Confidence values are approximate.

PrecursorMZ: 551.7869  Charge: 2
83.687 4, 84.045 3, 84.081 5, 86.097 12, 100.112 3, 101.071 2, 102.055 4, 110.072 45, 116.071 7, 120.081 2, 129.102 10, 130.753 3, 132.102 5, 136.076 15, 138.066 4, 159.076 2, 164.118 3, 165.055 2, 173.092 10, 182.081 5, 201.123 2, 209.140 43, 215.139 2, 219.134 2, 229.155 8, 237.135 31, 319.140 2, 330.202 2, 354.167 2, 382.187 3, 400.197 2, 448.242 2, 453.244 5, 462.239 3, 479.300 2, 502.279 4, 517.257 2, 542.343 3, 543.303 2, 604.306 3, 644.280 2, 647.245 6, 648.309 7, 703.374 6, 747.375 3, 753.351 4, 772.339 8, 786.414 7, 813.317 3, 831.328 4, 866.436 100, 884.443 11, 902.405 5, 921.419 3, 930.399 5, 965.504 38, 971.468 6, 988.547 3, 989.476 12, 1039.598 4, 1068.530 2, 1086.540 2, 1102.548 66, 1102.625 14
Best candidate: HVYVRNDSL, almost certain, 99%
Modified residues: none | Formula: C48H75N15O15 | Error: +2.3 ppm | Explained intensity: 54% | Backbone bonds with an ion: 6 of 8 | Neutral mass: 1101.559 Da
What each peak is:
86.097	imm L/I
110.072	imm H
132.102	y1+
136.076	imm Y
201.123	y2-H2O+
209.140	a2+
219.134	y2+
237.135	b2+
382.187	b3-H2O+
400.197	b3+
604.306	y5+
703.374	y6+
866.436	y7+
884.443	b7+
965.504	y8+
971.468	b8+

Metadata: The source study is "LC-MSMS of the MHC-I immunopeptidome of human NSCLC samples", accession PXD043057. Sample from Homo sapiens. Recorded for this sample: material: lung tumor tissue; clinical group: non-small cell lung carcinoma; extract: MHC class I immunoprecipitation (W6/32), eluted peptides. Measurement was carried out with no protease digestion. Instrument: orbitrap.